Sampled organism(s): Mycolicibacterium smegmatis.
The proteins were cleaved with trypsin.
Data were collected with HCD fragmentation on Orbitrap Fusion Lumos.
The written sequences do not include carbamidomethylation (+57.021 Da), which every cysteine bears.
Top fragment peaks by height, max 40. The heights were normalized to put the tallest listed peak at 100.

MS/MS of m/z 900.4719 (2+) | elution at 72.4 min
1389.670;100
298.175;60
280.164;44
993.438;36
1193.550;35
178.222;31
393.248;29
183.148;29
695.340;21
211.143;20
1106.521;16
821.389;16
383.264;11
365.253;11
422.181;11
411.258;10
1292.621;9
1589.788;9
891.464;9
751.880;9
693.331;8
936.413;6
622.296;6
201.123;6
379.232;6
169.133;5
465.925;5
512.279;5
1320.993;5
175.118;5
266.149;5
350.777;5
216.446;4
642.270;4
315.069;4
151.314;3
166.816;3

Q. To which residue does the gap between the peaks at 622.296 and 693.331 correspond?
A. Gap: 71.035 | Match: alanine (A) | Residue mass: 71.037

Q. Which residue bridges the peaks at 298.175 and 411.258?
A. A residue mass of 113.084, that of leucine or isoleucine (L/I), matches the observed gap of 113.083.

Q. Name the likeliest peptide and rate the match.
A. {"PLSLPVSLGDQASISCR": "99%"}

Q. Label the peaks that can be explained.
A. 175.118 [y1+], 422.181 [y3+], 622.296 [y5+], 693.331 [y6+], 821.389 [y7+], 936.413 [y8+], 993.438 [y9+], 1106.521 [y10+], 1193.550 [y11+], 1292.621 [y12+], 1389.670 [y13+], 695.340 [y13++], 751.880 [y14++], 1589.788 [y15+], 211.143 [b2+], 298.175 [b3+], 411.258 [b4+], 280.164 [b3-H2O+], 393.248 [b4-H2O+], 183.148 [a2+], 383.264 [a4+], 891.464 [p-H2O++], 201.123 [int. LS]

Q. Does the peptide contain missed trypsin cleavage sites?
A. The peptide contains none.